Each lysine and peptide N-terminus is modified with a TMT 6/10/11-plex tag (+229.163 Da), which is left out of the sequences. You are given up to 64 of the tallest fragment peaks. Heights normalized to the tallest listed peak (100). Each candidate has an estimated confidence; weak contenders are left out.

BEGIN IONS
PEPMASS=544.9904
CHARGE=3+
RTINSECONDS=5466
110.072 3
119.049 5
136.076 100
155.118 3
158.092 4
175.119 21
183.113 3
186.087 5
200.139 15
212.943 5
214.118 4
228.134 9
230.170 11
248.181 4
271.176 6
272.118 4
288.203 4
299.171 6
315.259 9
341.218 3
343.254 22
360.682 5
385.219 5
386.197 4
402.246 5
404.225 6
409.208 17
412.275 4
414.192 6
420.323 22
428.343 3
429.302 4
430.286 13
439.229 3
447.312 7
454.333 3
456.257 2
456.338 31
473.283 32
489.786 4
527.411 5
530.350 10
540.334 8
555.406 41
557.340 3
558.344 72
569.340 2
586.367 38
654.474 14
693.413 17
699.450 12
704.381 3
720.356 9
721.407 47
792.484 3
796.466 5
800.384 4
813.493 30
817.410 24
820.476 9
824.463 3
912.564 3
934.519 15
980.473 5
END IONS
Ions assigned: 136.076: immonium Y, 158.092: y1-NH3, 175.119: y1, 186.087: internal-AN, 200.139: internal-NI-CO, 214.118: internal-VN, 228.134: internal-NI, 230.170: tag ion, 271.176: y2-NH3, 288.203: y2, 299.171: internal-LAN, 315.259: a1, 341.218: internal-NIL, 343.254: b1, 385.219: y3-NH3, 402.246: y3, 412.275: b2-H2O, 430.286: b2, 456.257: y4-NH3, 473.283: y4, 530.350: a3, 540.334: b3-H2O, 558.344: b3, 569.340: y5-NH3, 586.367: y5, 693.413: a4, 699.450: y6, 704.381: b4-NH3, 721.407: b4, 792.484: a5, 796.466: y7-NH3, 813.493: y7, 820.476: b5, 912.564: y8, 934.519: b6
Proposed peptides:
1) ISQYVNILANLR	high, 99%
PTMs: only the fixed ones
Formula: C71[13C]4H126N19[15N]O20
Bonds covered: 11 of 11
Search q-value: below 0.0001
Precursor neutral mass: 1631.949 Da
Stretches of unproven order: none

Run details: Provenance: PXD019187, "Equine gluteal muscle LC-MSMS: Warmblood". Sample organism: Equus caballus. Sample details: strain: Warmblood; material: gluteus medius muscle; mixed groups: myofibrillar myopathy and control horses in one TMT10 set; extract: RIPA buffer protein extract, tryptic peptides. Digestion: trypsin. The data come from Q Exactive HF.